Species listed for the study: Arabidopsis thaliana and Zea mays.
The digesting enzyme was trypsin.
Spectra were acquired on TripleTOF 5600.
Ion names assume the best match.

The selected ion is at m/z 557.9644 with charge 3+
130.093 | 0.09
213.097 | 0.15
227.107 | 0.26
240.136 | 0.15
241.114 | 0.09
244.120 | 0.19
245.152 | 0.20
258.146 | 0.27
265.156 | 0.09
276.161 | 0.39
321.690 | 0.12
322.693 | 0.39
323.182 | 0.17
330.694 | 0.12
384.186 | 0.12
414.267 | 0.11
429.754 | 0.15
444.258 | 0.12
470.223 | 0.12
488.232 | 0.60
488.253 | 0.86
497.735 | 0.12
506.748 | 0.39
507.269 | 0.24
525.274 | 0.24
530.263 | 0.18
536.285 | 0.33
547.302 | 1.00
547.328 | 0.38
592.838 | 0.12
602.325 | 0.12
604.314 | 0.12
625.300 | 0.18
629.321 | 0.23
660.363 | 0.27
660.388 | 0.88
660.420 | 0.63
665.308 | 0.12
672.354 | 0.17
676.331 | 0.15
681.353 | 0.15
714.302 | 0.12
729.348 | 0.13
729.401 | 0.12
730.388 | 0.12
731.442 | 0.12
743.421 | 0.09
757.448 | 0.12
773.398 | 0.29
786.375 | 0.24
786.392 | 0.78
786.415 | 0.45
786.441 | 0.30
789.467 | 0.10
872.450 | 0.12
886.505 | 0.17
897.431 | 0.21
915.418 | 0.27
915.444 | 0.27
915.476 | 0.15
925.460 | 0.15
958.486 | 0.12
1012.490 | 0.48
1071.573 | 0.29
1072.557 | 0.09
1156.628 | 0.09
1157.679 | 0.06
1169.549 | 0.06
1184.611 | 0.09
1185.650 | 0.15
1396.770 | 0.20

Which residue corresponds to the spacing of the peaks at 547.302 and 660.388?
The peaks are 113.086 apart, matching leucine or isoleucine (L/I) with residue mass 113.084.

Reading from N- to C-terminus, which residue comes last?
K (lysine).

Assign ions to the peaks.
ion	m/z
b4+	547.302
b5+	660.388
y8+	786.392
y4+	488.232
y10+	1012.490
y2+	276.161
y10++	506.748
b10++	536.285
b10+	1071.573
y2-H2O+	258.146
y9+	915.444
internal-PE	227.107
internal-PEGGAI	525.274
y9-H2O+	897.431
b13+	1396.770
b4-NH3+	530.263
b7+	886.505
y6+	672.354
b8-H2O+	925.460
b11++	592.838
b5-H2O++	321.690
b5++	330.694
y4-H2O+	470.223
y10-H2O++	497.735
y7+	729.401
b6+	757.448
b3-H2O+	414.267
b4-H2O++	265.156
b11+	1184.611

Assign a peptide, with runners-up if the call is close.
RKFDLPEGGAIPDEK - very high, 99%